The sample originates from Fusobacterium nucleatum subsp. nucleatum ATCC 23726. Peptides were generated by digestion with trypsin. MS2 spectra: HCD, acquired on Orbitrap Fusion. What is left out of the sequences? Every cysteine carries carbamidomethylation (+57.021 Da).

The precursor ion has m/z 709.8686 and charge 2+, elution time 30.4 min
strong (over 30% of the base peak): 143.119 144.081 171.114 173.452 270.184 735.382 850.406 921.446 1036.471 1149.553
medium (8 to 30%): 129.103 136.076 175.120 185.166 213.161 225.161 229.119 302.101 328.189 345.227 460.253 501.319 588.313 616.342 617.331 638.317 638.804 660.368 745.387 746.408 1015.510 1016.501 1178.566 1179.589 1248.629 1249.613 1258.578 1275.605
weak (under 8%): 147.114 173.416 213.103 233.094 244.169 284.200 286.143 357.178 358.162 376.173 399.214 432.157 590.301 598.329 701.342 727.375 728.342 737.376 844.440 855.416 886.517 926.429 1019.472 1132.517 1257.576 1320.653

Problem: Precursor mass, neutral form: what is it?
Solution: 1417.723 Da, calculated as (m/z − 1.00728) × 2.

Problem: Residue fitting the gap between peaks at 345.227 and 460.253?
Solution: The peaks are 115.026 apart, matching aspartate (D) with residue mass 115.027.

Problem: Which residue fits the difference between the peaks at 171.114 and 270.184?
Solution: Peak-to-peak difference 99.070; matches valine (V), residue mass 99.068.

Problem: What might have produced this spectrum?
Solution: VAVLDADFQDAVR [99%]

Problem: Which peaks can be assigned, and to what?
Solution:
143.119	a2
171.114	b2
175.120	y1
185.166	VL-CO internal
213.161	VL internal
229.119	LD internal
270.184	b3
284.200	AVL internal
286.143	DAV internal
302.101	DAD internal
328.189	VLD internal
345.227	y3
460.253	y4
588.313	y5
735.382	y6
850.406	y7
921.446	y8
1036.471	y9
1149.553	y10
1248.629	y11

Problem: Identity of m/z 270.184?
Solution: Peak at m/z 270.184, assigned b3: the first 3 residues (VAV), charge 1+.

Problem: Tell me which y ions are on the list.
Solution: y1, y3, y4, y5, y6, y7, y8, y9, y10 and y11.